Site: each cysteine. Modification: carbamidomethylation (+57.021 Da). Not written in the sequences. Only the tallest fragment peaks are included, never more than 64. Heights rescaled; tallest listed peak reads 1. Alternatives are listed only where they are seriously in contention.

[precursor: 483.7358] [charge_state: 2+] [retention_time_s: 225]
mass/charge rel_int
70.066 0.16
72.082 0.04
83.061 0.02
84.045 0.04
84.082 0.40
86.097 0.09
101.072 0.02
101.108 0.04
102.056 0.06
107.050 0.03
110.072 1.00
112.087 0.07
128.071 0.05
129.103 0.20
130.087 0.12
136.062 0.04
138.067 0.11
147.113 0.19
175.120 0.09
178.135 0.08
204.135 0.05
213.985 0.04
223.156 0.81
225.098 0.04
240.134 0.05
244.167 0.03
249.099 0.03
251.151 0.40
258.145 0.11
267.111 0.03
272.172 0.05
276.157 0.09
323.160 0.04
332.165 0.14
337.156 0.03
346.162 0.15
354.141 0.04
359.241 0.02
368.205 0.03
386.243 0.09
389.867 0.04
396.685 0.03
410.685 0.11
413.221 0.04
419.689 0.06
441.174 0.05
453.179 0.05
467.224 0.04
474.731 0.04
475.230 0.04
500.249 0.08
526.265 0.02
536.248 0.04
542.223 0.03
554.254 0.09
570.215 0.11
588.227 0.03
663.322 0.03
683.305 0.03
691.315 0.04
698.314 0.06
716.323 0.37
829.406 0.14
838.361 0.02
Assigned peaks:
- 84.045: imm. E-H2O
- 84.082: imm. K-NH3
- 86.097: imm. L/I
- 101.108: imm. K
- 102.056: imm. E
- 110.072: imm. H
- 129.103: y1-H2O
- 130.087: y1-NH3
- 147.113: y1
- 223.156: a2
- 225.098: int(SH)
- 249.099: int(HE-H2O)
- 251.151: b2
- 258.145: y2-H2O
- 267.111: int(HE)
- 276.157: y2
- 337.156: b6-H2O^2
- 346.162: b6^2
- 354.141: int(ESH)
- 410.685: b7^2
- 413.221: y3
- 441.174: int(SESH)
- 467.224: b4
- 474.731: parent-H2O^2
- 475.230: parent-NH3^2
- 500.249: y4
- 526.265: a5
- 536.248: b5-H2O
- 554.254: b5
- 663.322: a6
- 691.315: b6
- 698.314: y6-H2O
- 716.323: y6
- 829.406: y7
Proposed peptide: HISESHEK (very strong, 99%)
Calculated mass: 965.4567 Da | Precursor mass error: +0.4 ppm | Backbone bonds with an ion: 6 of 7 | Source protein: Pericentriolar material 1 protein (PCM1, Q15154) | Taxon: Homo sapiens | Observed mass: 965.457 Da | Residues whose order the peaks leave open: S3-E4

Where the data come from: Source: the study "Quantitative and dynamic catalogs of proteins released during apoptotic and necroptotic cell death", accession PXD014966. The sample material stems from Homo sapiens. Protease used: trypsin. For these spectra the fragmentation method was HCD.